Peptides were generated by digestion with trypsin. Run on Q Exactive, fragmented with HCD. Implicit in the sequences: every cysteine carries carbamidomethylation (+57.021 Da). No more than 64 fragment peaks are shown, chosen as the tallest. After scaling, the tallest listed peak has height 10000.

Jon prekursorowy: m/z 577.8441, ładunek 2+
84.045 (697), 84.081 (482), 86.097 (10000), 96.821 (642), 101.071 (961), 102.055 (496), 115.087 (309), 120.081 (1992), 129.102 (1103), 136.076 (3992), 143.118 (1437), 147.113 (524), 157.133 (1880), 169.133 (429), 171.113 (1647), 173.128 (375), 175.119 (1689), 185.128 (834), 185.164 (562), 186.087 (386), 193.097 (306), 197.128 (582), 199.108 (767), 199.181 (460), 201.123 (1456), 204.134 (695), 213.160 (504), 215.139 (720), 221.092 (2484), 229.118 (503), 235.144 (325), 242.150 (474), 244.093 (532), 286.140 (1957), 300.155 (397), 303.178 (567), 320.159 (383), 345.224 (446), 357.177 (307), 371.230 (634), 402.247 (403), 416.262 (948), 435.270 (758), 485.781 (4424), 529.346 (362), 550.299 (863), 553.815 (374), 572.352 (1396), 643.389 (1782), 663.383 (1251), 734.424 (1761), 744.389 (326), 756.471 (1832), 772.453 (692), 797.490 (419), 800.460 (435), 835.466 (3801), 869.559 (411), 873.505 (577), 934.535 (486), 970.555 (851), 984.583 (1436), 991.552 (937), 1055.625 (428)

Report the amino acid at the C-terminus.
Residue: arginine (R).

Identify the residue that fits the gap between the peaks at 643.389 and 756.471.
Gap of 113.082 observed, consistent with residue mass 113.084 for leucine or isoleucine (L/I).

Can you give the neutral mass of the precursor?
M = (m/z − 1.00728) × 2 = 1153.674 Da.

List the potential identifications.
VADILNIAGIR
How sure: fairly confident, 90%
Alternative assignments: none in contention

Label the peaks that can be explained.
175.119: y1, 345.224: y3, 416.262: y4, 529.346: y5, 643.389: y6, 756.471: y7, 869.559: y8, 984.583: y9, 1055.625: y10, 171.113: b2, 286.140: b3, 143.118: a2, 242.150: int(IAG), 300.155: int(ADI), 86.097: imm. L/I

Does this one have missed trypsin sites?
Missed cleavages: none.

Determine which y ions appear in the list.
y1, y3, y4, y5, y6, y7, y8, y9 and y10.

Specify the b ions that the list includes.
b2 and b3.

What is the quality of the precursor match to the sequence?
By calculation the m/z is 577.8482, which means an error of -7.1 ppm.